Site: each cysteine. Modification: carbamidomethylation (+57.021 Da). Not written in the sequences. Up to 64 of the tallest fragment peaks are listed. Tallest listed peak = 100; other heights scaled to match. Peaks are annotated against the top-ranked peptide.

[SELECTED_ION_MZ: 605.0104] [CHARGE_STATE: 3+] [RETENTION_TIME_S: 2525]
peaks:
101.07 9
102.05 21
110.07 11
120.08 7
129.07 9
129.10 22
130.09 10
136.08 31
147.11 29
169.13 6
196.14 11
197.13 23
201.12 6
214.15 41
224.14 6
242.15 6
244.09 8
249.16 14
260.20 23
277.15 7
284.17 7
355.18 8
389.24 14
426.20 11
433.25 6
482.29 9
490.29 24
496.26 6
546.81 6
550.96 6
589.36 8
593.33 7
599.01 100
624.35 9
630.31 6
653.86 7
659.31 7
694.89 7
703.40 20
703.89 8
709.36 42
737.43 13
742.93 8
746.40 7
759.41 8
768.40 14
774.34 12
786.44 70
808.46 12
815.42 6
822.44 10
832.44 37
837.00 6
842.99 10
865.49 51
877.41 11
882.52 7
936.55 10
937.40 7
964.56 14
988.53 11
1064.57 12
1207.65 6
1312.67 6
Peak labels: {"147.11": "y1+ +K", "260.20": "y2+ +L", "389.24": "y3+ +E", "490.29": "y4+ +T", "589.36": "y5+ +V", "703.40": "y6+ +N", "832.44": "y7+ +E", "988.53": "y9+ +GV", "742.93": "y14++", "786.44": "y15++ +S", "842.99": "y16++ +I", "242.15": "b2+ +QI", "882.52": "b9+", "129.10": "y1-H2O+", "130.09": "y1-NH3+", "815.42": "y7-NH3+", "224.14": "b2-H2O+", "624.35": "b6-NH3+", "737.43": "b7-NH3+", "808.46": "b8-NH3+", "865.49": "b9-NH3+", "433.25": "b9-NH3++", "964.56": "b10-NH3+", "482.29": "b10-H2O++", "546.81": "b11-H2O++", "1207.65": "b12-NH3+", "653.86": "b13-NH3++", "703.89": "b14-H2O++", "101.07": "a1+", "214.15": "a2+", "599.01": "prec-H2O+++", "129.07": "internal AG", "201.12": "internal IS", "244.09": "internal EN", "102.05": "immonium E"}
Peptide call: QISVRGLAGVENVTELK [0.99]
PTMs: none
Calculated mass: 1812.0105 Da
Precursor mass error: -0.6 ppm
Matched intensity: 67%
From protein: Glycogen phosphorylase, muscle form (PYGM, P11217)
Position in protein: 13-29
Stretches of unproven order: V4-A8

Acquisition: The sample originates from Homo sapiens. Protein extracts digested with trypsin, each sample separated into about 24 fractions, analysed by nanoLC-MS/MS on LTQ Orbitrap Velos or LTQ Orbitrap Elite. The enzyme used for digestion was trypsin. Acquired with HCD fragmentation.